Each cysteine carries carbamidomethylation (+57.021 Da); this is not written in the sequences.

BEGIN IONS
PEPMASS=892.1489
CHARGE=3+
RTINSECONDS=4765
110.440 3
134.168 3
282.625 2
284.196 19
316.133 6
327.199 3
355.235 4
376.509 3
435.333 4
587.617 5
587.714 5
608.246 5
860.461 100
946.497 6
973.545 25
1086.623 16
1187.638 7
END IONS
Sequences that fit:
1) LGLIAGQEYPAM[Oxidation]LNTILPAFLEGAR (confidence 60%)
2) none of these (confidence 40%)
Observed mass: 2673.425 Da
Fragment assignments: 860.461 = y8; 973.545 = y9; 1086.623 = y10; 284.196 = b3; 316.133 = int PAM[Oxidation]; 355.235 = int GLIA

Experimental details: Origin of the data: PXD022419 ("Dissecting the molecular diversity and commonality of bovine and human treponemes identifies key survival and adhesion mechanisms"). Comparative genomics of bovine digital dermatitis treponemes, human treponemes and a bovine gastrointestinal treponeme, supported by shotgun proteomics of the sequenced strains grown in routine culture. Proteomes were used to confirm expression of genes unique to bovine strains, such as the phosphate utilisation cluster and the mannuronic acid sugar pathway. Proteins were digested with trypsin. The instrument was Q Exactive.